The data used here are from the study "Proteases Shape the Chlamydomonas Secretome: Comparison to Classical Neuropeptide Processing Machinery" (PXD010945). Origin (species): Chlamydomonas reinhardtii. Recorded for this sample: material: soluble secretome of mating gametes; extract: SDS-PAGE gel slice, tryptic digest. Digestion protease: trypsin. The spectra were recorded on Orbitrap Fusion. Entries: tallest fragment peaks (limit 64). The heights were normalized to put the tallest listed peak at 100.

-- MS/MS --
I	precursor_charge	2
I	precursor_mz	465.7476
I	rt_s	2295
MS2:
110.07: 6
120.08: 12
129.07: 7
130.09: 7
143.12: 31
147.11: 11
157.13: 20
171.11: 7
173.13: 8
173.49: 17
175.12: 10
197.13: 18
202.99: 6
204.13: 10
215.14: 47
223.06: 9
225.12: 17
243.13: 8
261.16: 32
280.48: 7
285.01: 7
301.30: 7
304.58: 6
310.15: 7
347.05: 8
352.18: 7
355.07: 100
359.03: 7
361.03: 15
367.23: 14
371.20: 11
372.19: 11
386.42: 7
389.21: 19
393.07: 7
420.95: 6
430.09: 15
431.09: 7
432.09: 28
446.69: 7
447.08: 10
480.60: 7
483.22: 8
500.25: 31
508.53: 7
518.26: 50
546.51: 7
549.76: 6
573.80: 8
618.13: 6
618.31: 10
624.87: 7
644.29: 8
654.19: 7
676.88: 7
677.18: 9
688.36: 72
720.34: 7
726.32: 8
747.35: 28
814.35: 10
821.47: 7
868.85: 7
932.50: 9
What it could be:
1) ELGLEQGGK (0.99)
Molecular formula: C39H67N11O15
Precursor error: -1.2 ppm
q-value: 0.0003
Source protein: Uncharacterized protein (CHLRE_03g176100v5, A8IDY8)
Residues: 21-29
Protein's organism: Chlamydomonas reinhardtii
Precursor neutral mass: 929.481 Da
Order not shown by the fragments: E1-L2, G3-L4
Matched peaks:
ion	m/z
y1+ +K	147.11
y2+ +G	204.13
y3+ +G	261.16
y4+ +Q	389.21
y5+ +E	518.26
y7+ +GL	688.36
b2+ +EL	243.13
y1-NH3+	130.09
y4-H2O+	371.20
y4-NH3+	372.19
y5-H2O+	500.25
b2-H2O+	225.12
a2+	215.14